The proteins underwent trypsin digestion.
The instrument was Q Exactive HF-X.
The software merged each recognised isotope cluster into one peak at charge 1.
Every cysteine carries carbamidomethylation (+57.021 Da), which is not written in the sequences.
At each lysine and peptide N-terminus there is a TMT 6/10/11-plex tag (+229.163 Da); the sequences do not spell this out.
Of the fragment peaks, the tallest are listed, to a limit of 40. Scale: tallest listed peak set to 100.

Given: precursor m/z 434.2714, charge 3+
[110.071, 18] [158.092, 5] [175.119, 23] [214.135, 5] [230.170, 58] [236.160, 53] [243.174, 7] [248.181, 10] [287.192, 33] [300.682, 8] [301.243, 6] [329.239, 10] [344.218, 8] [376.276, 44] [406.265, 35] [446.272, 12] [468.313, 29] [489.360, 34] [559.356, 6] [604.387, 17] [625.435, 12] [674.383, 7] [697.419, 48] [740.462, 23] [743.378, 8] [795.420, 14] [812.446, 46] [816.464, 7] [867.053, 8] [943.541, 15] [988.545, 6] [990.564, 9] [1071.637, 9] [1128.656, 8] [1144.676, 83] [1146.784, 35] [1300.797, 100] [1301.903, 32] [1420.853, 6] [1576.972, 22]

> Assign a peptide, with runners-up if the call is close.
VRPDDLK 99%

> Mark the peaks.
- cleaved tag, 230.170
- b2++, 243.174
- a1, 301.243
- b1, 329.239
- y1, 376.276
- b2-NH3, 468.313
- y2, 489.360
- y3, 604.387
- b4, 697.419
- b5-NH3, 795.420
- b5, 812.446
- y5, 816.464
- parent, 1300.797

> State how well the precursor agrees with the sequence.
With a calculated m/z of 434.2712, the error comes to +0.6 ppm.